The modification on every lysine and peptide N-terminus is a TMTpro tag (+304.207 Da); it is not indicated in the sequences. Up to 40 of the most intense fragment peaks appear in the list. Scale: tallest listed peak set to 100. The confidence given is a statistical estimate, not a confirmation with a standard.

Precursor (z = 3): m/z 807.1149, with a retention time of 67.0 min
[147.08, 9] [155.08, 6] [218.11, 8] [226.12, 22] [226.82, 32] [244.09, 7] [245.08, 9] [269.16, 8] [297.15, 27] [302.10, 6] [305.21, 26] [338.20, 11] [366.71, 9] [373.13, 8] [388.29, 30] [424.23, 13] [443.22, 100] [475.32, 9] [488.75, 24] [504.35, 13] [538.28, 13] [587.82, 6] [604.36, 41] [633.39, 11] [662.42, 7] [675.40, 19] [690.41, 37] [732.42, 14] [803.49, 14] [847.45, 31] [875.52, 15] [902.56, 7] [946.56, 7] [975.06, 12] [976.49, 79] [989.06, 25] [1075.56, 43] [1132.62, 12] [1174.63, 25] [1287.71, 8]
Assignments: y1 +Q at 147.08; y2 +A at 218.11; y5 +PGA at 443.22; y6 +K at 875.52; y7 +A at 946.56; y9 +GE at 1132.62; b2 +GL at 475.32; b3 +E at 604.36; b4 +A at 675.40; b5 +G at 732.42; b6 +D at 847.45; b7 +E at 976.49; b8 +V at 1075.56; b9 +V at 1174.63; b10 +I at 1287.71; b14²⁺ at 989.06; int PG at 155.08; int PGA at 226.12; int AGD at 244.09; int DE at 245.08; int PGAA at 297.15; int GDE at 302.10; int EAGD at 373.13; int AK at 504.35; int EAK at 633.39; int GEAK at 690.41; tag ion at 305.21
Top candidate: GLEAGDEVVIGEAKPGAAQ
Assignment confidence: very high, 99%
Other candidates: none
Modified residues: only the fixed ones; Elemental formula: C93[13C]14H177N23[15N]4O35; Monoisotopic mass: 2418.3251 Da; Error: -0.9 ppm; Explained intensity: 77%; Bond coverage: 14 of 18; Precursor neutral mass: 2418.323 Da

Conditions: Proteins were subjected to digestion with trypsin. What were the spectra measured on? Orbitrap Fusion Lumos.